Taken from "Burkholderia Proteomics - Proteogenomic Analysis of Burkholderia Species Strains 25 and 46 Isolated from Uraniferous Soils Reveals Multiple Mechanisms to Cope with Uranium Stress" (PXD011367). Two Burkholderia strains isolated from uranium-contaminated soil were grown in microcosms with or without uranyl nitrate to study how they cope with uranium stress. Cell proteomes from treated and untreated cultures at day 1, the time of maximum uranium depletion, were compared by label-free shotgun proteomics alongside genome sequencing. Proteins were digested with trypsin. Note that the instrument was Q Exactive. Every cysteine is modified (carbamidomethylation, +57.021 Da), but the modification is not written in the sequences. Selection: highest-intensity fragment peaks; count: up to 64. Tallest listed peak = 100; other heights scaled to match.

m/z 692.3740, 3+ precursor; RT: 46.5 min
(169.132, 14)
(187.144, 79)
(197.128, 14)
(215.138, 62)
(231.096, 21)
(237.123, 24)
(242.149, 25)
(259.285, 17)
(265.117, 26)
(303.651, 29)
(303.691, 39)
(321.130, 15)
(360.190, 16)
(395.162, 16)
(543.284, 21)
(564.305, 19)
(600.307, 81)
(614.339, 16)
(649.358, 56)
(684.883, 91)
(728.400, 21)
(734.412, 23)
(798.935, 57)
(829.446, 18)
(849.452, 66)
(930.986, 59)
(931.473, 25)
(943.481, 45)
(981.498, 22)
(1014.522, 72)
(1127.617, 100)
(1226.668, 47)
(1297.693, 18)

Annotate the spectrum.
  187.144 a2
  197.128 b2-18
  215.138 b2
  231.096 int(TE)
  237.123 int(TY-28)
  242.149 int(VAA)
  265.117 int(TY)
  360.190 b3-18
  543.284 y5
  564.305 y11^2
  600.307 y6
  649.358 y13^2
  684.883 y14^2
  728.400 y7
  734.412 y15^2
  798.935 y16^2
  829.446 y8
  849.452 y17^2
  930.986 y18^2
  943.481 y9
  981.498 y19^2
  1014.522 y10
  1127.617 y11
  1226.668 y12
  1297.693 y13

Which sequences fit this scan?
{"LTYTEVAAVLANTKGPEAAR": "99%"}

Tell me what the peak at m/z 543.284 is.
That's y5 at m/z 543.284, in other words the last 5 residues (PEAAR), charge 1+.